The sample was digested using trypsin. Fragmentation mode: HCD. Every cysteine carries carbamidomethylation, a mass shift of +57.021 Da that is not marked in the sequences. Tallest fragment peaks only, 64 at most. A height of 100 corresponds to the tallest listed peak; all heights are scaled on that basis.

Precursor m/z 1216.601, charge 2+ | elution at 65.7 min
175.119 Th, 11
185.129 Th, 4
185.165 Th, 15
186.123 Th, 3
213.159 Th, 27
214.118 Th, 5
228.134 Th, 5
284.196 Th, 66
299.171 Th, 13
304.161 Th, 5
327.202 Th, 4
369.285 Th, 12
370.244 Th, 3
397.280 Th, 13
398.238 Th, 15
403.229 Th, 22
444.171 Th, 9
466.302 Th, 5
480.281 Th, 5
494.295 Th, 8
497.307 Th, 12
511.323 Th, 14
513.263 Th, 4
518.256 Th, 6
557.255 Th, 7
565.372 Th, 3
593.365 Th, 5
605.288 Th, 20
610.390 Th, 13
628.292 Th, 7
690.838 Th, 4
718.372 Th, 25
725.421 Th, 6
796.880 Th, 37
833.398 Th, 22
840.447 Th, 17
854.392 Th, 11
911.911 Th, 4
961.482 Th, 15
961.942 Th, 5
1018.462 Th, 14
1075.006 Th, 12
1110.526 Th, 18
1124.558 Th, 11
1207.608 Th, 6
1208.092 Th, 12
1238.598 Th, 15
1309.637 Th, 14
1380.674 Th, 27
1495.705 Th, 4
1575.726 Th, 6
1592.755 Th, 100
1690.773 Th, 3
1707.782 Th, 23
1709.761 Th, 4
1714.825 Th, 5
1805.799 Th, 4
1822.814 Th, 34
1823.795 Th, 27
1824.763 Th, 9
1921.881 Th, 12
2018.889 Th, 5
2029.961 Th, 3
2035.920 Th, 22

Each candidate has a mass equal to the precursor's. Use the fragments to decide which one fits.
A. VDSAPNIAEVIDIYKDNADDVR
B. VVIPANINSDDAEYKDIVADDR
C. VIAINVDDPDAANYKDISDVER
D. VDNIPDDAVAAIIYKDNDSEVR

VIAINVDDPDAANYKDISDVER, listed as C.

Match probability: 99%
Fragment ions:
ion	m/z
y1+	175.119
int IA	185.129
a2+	185.165
int NV-CO	186.123
b2+	213.159
int NV	214.118
int IN	228.134
b3+	284.196
int AIN	299.171
y2+	304.161
int INV	327.202
a4+	369.285
b4+	397.280
int AINV	398.238
y3+	403.229
int NVDD	444.171
b5-NH3+	494.295
b5+	511.323
y4+	518.256
b6-NH3+	593.365
y5+	605.288
b6+	610.390
y12++	690.838
y6+	718.372
b7+	725.421
y14++	796.880
y7+	833.398
b8+	840.447
y15++	854.392
y16++	911.911
y18++	1018.462
y19++	1075.006
y20++	1110.526
y9+	1124.558
prec-NH3++	1208.092
y10+	1238.598
y11+	1309.637
y12+	1380.674
y13+	1495.705
y14-NH3+	1575.726
y14+	1592.755
y15+	1707.782
b16+	1714.825
y16+	1822.814
y17+	1921.881
y18-NH3+	2018.889
b19+	2029.961
y18+	2035.920